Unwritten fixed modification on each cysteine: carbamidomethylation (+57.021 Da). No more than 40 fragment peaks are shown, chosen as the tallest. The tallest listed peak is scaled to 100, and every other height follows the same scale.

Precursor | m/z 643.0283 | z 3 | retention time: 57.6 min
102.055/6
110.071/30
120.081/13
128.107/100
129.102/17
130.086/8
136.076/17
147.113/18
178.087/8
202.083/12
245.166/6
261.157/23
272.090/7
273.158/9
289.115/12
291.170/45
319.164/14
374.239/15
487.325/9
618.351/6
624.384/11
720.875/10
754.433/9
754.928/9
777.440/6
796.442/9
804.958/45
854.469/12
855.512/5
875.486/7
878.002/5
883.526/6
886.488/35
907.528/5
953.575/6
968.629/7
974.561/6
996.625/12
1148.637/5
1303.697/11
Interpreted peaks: y1 +K = 147.113, y2 +N = 261.157, y3 +I = 374.239, y4 +L = 487.325, y5 +H = 624.384, y7 +TE = 854.469, y13(2+) = 754.433, y14(2+) +T = 804.958, y15(2+) +Y = 886.488, b2 +[Acetyl]-LY = 319.164, b11 = 1303.697, b12(2+) +H = 720.875, y1-H2O = 129.102, y1-NH3 = 130.086, y14-NH3(2+) = 796.442, a1 = 128.107, a2 = 291.170, Imm-E = 102.055, Imm-H = 110.071, Imm-Y = 136.076, y13(2+) iso1 = 754.928
Interpretation: [Acetyl]-LYTGLREVVTEHLINK (prob. 99%)
Mods: acetylation on the N-terminus
Chemical formula: C87H143N23O26
Calculated monoisotopic mass: 1926.0575 Da
Precursor mass error: +2.9 ppm
Bonds covered: 9 of 15
Taxon: Homo sapiens
Neutral mass: 1926.063 Da
Residues the ladder does not order: G4-V9, T10-E11

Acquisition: The biological source of the sample is Homo sapiens. enzyme=trypsin. Precursors were fragmented using HCD.